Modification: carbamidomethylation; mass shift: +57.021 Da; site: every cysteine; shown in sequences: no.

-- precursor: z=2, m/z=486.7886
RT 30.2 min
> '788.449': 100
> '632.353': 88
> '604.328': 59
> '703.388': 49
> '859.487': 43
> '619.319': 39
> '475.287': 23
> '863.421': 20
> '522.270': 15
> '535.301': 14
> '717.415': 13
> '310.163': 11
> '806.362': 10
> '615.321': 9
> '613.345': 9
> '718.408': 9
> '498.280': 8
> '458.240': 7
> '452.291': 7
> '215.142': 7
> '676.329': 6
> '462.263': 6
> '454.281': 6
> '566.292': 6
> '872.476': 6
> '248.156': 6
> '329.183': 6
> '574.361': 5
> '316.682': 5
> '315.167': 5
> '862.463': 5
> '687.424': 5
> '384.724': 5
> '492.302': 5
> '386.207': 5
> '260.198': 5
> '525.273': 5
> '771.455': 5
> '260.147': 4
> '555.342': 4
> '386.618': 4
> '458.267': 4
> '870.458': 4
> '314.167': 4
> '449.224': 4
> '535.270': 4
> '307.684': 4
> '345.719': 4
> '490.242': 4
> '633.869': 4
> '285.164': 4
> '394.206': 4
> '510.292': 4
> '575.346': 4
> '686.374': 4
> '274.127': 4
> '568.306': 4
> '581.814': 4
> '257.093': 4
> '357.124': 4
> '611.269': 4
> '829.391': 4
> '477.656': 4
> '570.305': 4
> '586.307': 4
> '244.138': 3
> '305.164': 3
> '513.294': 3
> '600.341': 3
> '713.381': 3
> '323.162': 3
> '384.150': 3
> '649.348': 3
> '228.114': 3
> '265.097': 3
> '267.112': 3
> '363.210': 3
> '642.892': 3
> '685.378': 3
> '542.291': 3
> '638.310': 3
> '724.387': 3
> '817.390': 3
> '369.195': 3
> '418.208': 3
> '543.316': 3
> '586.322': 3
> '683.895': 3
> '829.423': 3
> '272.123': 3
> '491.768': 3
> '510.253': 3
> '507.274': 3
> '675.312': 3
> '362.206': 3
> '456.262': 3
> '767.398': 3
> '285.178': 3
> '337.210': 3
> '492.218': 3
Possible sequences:
  IAAIELGGTK | near certain, 99%
Modified residues: none
Elemental formula: C43H77N11O14
Matched intensity: 29%
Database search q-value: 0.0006
Annotation: 329.183 int. LGGT; 362.206 y4+; 475.287 y5+; 586.322 y6-H2O+; 604.328 y6+; 717.415 y7+; 788.449 y8+; 859.487 y9+

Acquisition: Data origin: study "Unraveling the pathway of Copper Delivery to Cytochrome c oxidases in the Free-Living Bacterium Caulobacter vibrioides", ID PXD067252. The analysed material came from Caulobacter vibrioides NA1000. Sample details: strain: NA1000; material: whole cells. The sample was digested using trypsin. Spectra were acquired on timsTOF Pro.